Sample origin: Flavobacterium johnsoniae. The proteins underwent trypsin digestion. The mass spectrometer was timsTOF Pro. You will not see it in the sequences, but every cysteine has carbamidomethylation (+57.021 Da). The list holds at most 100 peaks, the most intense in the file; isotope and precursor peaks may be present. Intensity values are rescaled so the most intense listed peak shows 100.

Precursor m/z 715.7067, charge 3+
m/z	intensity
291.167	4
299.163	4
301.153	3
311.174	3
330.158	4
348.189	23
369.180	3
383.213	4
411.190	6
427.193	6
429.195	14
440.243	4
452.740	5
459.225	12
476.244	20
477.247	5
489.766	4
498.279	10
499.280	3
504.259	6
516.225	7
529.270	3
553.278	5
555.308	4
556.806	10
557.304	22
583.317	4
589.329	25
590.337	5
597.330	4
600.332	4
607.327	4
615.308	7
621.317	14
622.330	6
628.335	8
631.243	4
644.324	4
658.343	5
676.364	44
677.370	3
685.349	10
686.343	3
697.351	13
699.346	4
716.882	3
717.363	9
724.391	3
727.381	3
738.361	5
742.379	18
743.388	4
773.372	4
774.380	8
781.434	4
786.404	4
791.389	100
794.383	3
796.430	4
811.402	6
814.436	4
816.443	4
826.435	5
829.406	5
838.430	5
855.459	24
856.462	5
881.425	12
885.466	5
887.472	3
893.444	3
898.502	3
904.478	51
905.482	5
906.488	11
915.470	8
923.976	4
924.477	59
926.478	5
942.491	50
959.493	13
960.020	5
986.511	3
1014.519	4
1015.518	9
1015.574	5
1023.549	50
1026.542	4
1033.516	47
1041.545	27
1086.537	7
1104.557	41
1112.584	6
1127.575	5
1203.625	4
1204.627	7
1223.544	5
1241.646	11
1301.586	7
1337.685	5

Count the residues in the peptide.
Peptide length = 21 residues.

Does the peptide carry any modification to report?
Negative.

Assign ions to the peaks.
* 291.17 = y3
* 348.19 = y4
* 476.24 = y5
* 589.33 = y6
* 676.36 = y7
* 791.39 = y8
* 904.48 = y9
* 452.74 = y9++
* 1033.52 = y10
* 1104.56 = y11
* 1203.63 = y12
* 923.98 = y18++
* 959.49 = y19++
* 685.35 = b6
* 742.38 = b7
* 855.46 = b8
* 942.49 = b9
* 1041.55 = b10
* 1112.58 = b11
* 556.81 = b11++
* 1241.65 = b12
* 621.32 = b12++
* 459.23 = y5-NH3
* 658.34 = y7-H2O
* 773.37 = y8-H2O
* 1015.52 = y10-H2O
* 1086.54 = y11-H2O
* 786.40 = y16-H2O++
* 915.47 = y18-NH3++
* 838.43 = b8-NH3
* 924.48 = b9-H2O
* 1023.55 = b10-H2O
* 1337.69 = b13-NH3
* 826.44 = b16-H2O++
* 477.25 = y5 isotope
* 590.34 = y6 isotope
* 677.37 = y7 isotope
* 743.39 = b7 isotope
* 856.46 = b8 isotope
* 905.48 = y9 isotope

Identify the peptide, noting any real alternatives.
NIAKEEGISVAELDSIQGSGK [99%]

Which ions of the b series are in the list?
b6, b7, b8, b9, b10, b11 and b12.

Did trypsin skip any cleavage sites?
1: after K4.

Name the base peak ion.
At m/z 791.389 the ion is y8, which denotes the last 8 residues (DSIQGSGK), charge 1+.